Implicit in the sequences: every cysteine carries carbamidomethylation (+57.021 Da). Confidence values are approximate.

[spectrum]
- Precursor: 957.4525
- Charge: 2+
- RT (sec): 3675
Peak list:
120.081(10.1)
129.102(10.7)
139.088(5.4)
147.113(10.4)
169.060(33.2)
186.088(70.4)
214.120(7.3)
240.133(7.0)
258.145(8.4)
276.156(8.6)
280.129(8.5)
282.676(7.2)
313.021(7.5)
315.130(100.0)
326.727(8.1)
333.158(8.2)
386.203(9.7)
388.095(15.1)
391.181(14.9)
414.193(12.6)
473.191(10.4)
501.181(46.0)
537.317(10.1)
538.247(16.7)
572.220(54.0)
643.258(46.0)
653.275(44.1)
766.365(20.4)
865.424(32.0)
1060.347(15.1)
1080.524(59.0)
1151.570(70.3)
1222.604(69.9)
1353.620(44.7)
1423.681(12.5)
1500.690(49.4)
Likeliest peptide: GQEVFMAASQVLDFDEK
Conf.: high
Next best: n/a
Theoretical neutral mass: 1912.8877 Da | Mass error: +1.4 ppm | Share of listed intensity explained: 72% | Source protein: Growth/differentiation factor 10 (GDF10, P55107) | Protein positions: 344-360 | Observed mass: 1912.890 Da
Peak annotations: b3+ at 315.130, b2+ at 186.088, y10+ at 1151.570, y11+ at 1222.604, y9+ at 1080.524, y13+ at 1500.690, y12+ at 1353.620, y5+ at 653.275, b2-NH3+ at 169.060, y7+ at 865.424, y6+ at 766.365, y4+ at 538.247, y3+ at 391.181, b4+ at 414.193, y1-H2O+ at 129.102, y1+ at 147.113, immonium F at 120.081, a4+ at 386.203, y2+ at 276.156, y2-H2O+ at 258.145

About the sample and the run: Source organism: Homo sapiens. Digestion protease: trypsin. Fragmentation method: HCD.